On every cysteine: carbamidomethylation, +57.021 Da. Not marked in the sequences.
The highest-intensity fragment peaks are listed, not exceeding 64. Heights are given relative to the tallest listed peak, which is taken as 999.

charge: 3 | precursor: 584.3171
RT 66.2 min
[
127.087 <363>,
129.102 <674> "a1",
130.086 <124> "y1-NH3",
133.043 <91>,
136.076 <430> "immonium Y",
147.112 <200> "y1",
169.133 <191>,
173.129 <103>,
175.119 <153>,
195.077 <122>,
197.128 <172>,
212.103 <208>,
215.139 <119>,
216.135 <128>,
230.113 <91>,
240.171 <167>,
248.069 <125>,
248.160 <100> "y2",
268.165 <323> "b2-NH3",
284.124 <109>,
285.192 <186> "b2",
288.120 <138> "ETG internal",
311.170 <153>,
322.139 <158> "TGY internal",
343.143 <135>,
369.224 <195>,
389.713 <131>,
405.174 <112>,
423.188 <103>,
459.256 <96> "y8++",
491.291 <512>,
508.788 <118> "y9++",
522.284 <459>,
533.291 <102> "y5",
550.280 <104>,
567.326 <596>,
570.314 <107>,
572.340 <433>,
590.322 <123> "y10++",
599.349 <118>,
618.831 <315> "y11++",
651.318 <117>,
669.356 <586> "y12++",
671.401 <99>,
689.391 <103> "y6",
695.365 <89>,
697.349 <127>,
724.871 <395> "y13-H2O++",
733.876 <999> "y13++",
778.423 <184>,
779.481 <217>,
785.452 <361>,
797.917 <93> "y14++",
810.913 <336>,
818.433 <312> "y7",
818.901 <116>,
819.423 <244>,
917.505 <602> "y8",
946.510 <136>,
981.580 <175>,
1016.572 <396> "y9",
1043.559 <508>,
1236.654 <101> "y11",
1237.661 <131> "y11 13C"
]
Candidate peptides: {"(carb)-LKETGYVVERPSTTK": "95%"}
Mods: carbamylation on the N-terminus
Molecular formula: C76H127N21O26
Mass error: +1.9 ppm
Source protein: Bcl-2-associated transcription factor 1 (BCLAF1, Q9NYF8)
Protein positions: 461-475
Measured neutral mass: 1749.929 Da
Likely interfering peptide: ISCMSKPPAPNPTPPR, charge 3, m/z 583.96; its peaks: 175.119 (y1); 369.224 (y3); 567.326 (y5); 778.423 (y7); 946.510 (y9); 1043.559 (y10)

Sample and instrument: This sample is of Homo sapiens origin. Conditions of this sample: strain: LoVo. The peptides come from proteins digested with trypsin. The fragments were produced by HCD.